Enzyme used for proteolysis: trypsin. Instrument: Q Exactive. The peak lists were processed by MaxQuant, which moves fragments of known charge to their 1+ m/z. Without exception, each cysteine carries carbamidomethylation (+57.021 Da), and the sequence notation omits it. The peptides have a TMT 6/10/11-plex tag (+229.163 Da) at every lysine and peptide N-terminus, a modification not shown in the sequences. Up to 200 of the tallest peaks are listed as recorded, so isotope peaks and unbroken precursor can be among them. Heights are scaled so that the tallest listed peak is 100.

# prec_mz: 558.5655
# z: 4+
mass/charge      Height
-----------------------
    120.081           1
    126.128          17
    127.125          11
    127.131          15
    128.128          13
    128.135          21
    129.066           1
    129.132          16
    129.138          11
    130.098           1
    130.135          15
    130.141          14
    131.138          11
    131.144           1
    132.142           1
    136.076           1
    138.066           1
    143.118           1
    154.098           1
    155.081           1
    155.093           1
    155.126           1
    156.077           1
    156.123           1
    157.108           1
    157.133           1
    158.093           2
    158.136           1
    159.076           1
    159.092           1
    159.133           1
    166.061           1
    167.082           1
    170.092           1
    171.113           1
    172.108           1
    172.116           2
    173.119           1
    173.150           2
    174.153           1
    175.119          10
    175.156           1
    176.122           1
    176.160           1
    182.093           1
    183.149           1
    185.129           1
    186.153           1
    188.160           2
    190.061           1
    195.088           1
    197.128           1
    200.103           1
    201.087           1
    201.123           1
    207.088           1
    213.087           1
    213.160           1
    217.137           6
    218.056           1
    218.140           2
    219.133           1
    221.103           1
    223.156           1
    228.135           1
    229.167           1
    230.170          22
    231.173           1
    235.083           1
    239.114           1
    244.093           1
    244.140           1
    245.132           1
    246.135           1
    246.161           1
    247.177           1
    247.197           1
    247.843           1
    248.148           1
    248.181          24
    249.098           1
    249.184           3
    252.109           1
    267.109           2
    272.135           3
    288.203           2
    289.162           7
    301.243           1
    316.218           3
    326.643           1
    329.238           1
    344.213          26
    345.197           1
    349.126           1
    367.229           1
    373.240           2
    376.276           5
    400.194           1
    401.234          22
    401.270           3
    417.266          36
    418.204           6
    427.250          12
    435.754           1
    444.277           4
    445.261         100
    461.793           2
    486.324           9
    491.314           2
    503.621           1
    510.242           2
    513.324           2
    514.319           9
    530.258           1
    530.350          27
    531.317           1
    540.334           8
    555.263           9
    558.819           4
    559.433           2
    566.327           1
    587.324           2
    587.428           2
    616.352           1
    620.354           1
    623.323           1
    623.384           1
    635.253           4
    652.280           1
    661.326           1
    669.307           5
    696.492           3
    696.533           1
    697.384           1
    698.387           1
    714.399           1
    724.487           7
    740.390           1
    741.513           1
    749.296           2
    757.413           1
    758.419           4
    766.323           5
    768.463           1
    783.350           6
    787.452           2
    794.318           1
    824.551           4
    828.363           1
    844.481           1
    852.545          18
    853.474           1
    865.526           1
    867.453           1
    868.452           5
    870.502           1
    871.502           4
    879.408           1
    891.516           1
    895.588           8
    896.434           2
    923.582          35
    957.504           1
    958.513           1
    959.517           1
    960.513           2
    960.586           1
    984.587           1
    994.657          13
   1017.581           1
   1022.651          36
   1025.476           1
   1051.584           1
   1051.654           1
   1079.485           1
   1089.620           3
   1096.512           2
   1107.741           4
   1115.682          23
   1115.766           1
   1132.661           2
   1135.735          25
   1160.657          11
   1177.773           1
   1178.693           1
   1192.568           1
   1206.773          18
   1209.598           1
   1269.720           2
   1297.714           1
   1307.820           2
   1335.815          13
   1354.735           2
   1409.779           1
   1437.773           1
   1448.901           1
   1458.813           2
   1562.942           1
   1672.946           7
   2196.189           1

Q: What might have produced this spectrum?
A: KHQAVLAEINNHENR [firm, 99%]

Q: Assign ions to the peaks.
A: 126.13 [reporter]; 127.13 [reporter]; 127.13 [reporter]; 128.13 [reporter]; 128.14 [reporter]; 129.13 [reporter]; 129.14 [reporter]; 130.14 [reporter]; 130.14 [reporter]; 131.14 [reporter]; 131.14 [reporter]; 132.14 [reporter isotope]; 157.11 [y1-H2O]; 158.09 [y1-NH3]; 175.12 [y1]; 176.12 [y1 isotope]; 230.17 [cleaved tag]; 231.17 [cleaved tag isotope]; 272.14 [y2-NH3]; 289.16 [y2]; 326.64 [y5-NH3 2+]; 400.19 [y3-H2O]; 418.20 [y3]; 555.26 [y4]; 587.43 [b1]; 652.28 [y5-NH3]; 669.31 [y5]; 696.49 [a2]; 724.49 [b2]; 766.32 [y6-NH3]; 783.35 [y6]; 824.55 [a3]; 852.55 [b3]; 879.41 [y7-NH3]; 895.59 [a4]; 896.43 [y7]; 923.58 [b4]; 994.66 [a5]; 1022.65 [b5]; 1025.48 [y8]; 1079.49 [y9-NH3]; 1096.51 [y9]; 1107.74 [a6]; 1135.74 [b6]; 1192.57 [y10-NH3]; 1206.77 [b7]; 1209.60 [y10]; 1307.82 [a8]; 1335.82 [b8]; 1448.90 [b9]; 1562.94 [b10]

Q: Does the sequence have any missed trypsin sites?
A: Cleavage was missed after K1, for a total of 1.